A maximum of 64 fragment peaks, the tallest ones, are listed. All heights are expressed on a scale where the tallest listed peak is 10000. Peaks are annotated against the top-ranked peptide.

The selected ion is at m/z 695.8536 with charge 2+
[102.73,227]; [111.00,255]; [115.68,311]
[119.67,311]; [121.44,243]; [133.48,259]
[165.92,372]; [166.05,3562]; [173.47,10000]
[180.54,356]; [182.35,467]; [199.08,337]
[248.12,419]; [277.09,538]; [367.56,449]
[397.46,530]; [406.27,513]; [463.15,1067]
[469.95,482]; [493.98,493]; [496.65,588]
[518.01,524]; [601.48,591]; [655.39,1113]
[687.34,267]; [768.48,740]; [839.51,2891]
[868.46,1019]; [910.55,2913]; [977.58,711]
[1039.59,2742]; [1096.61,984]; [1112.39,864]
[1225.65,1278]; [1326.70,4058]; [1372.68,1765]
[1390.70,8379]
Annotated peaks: y1 166.05, y2-H2O 277.09, y4-H2O 463.15, b6 655.39, prec-NH3++ 687.34, b7 768.48, b8 839.51, b9 910.55, b10 1039.59, b11 1096.61, b12 1225.65, prec 1390.70
Shortlist:
1. EARAKVIAAEGEM(ox) (50%)
2. EARAKVLAAEGEM(ox) (50%)
I/L variants: identical fragment masses.

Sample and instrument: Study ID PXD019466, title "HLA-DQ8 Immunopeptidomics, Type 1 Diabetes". The sample was prepared from Homo sapiens. The peptides under study were measured in the absence of a protease digestion step. Instrument used: Orbitrap Fusion.